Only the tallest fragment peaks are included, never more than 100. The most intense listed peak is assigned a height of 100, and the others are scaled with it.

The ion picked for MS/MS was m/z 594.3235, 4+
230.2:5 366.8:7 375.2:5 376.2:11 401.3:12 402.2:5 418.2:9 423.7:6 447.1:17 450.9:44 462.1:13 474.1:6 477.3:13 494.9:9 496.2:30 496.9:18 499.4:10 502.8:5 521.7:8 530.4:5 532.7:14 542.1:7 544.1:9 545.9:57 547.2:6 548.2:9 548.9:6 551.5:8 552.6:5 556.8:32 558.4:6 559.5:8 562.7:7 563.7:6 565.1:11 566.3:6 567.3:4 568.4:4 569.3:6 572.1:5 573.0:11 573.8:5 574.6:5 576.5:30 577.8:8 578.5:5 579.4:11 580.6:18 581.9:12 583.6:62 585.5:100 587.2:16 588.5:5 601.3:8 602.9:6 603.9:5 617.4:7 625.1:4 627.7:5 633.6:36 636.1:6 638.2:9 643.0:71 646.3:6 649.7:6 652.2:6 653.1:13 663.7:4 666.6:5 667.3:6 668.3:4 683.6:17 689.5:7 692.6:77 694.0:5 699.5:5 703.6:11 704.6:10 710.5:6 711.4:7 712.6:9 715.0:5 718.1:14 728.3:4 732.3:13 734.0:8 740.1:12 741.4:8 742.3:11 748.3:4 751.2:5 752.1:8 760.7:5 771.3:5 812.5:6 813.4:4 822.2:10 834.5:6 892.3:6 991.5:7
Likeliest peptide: (+229.16)-SNIGMC(+57.02)VVDGDYK(+229.16)TK(+229.16) (prob. 0.99)
Elemental formula: C94[13C]12H175N22[15N]3O31S2 | Calculated monoisotopic mass: 2373.2641 Da | Precursor error: +0.3 ppm | Bond coverage: 11 of 14 | Species: Saccharomyces cerevisiae
Fragment assignments:
- y1, 376.2
- y2, 477.3
- y3, 834.5
- y4++, 499.4
- y5++, 556.8
- y6++, 585.5
- y7++, 643.0
- y8++, 692.6
- y8+++, 462.1
- y9++, 742.3
- y10++, 822.2
- b4, 601.3
- b5, 732.3
- b6, 892.3
- b7, 991.5
- b7++, 496.2
- b8++, 545.9
- y8-H2O++, 683.6

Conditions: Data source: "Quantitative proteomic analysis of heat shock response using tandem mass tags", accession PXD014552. The biological source of the sample is Saccharomyces cerevisiae. Conditions of this sample: run type: fraction series; method: TMT 2-plex, multinotch SPS-MS3, Orbitrap Fusion; fraction: super-fraction 8. Fragment m/z values are accurate only to about 0.5.